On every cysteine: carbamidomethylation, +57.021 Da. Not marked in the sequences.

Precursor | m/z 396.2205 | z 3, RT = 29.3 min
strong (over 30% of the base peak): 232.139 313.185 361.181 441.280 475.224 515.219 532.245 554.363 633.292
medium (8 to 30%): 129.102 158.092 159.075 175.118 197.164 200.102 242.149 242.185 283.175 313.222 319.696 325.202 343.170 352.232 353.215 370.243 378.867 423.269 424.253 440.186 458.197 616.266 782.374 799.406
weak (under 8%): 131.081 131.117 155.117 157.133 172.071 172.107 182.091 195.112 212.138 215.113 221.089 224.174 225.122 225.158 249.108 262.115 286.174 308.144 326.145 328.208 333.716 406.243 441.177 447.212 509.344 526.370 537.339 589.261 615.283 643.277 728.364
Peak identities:
- int. TG-CO, 131.081
- y1-NH3, 158.092
- int. TG, 159.075
- int. GN, 172.071
- int. QA-CO, 172.107
- y1, 175.118
- int. QA, 200.102
- b4-H2O++, 212.138
- y2-NH3, 215.113
- b2-H2O, 224.174
- b2-NH3, 225.158
- y2, 232.139
- int. LQ, 242.149
- b2, 242.185
- int. ALT, 286.174
- y6-H2O++, 308.144
- int. LQA, 313.185
- b6-NH3++, 319.696
- b6++, 328.208
- y3-H2O, 343.170
- b3-H2O, 352.232
- b3-NH3, 353.215
- y3, 361.181
- b3, 370.243
- b4-H2O, 423.269
- b4-NH3, 424.253
- b4, 441.280
- y4-NH3, 458.197
- y4, 475.224
- y5-NH3, 515.219
- a5, 526.370
- y5, 532.245
- b5-NH3, 537.339
- b5, 554.363
- y6-H2O, 615.283
- y6-NH3, 616.266
- y6, 633.292
- y7-H2O, 728.364
- y8-H2O, 799.406
What it could be:
  KLQALTGNEGR (99%)
Modified residues: none; Chemical formula: C49H87N17O17; Precursor mass error: -5.8 ppm; Backbone bonds with an ion: 9 of 10; Protein match: Anamorsin (CIAPIN1, Q6FI81); Position in protein: 31-41; Stretches of unproven order: K1-L2

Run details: Taxon: Homo sapiens. Fragmentation was done with HCD.